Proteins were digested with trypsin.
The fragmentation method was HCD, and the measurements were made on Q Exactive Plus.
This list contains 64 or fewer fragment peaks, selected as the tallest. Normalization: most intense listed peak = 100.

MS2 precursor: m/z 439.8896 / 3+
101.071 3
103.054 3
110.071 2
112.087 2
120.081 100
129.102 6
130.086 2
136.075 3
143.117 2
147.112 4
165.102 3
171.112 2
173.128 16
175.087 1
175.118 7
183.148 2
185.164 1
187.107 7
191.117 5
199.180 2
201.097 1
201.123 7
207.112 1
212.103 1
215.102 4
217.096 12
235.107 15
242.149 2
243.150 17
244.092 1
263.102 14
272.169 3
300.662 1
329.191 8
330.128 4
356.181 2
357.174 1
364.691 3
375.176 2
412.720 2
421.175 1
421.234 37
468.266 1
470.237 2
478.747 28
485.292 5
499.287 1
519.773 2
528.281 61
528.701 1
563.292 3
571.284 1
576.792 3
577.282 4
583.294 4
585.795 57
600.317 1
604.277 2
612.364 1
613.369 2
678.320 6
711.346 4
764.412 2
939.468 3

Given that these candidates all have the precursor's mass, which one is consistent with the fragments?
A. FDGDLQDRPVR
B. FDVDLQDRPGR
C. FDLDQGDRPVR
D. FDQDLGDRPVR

Final answer: B, FDVDLQDRPGR. Match counts for b and y ions: 4 for A, 13 for B, 4 for C and 4 for D.

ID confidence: 99%
Assigned peaks:
* 175.12 = y1
* 329.19 = y3
* 165.10 = y3^2
* 485.29 = y4
* 243.15 = y4^2
* 600.32 = y5
* 300.66 = y5^2
* 364.69 = y6^2
* 421.23 = y7^2
* 478.75 = y8^2
* 528.28 = y9^2
* 585.80 = y10^2
* 263.10 = b2
* 468.27 = y4-17
* 583.29 = y5-17
* 711.35 = y6-17
* 356.18 = y6-17^2
* 412.72 = y7-17^2
* 939.47 = y8-17
* 470.24 = y8-17^2
* 519.77 = y9-17^2
* 576.79 = y10-18^2
* 577.28 = y10-17^2
* 235.11 = a2
* 187.11 = int(DV-28)
* 215.10 = int(DV)
* 242.15 = int(LQ)
* 244.09 = int(QD)
* 330.13 = int(DVD)
* 357.17 = int(DLQ)
* 101.07 = Q immonium
* 112.09 = R-17 immonium
* 120.08 = F immonium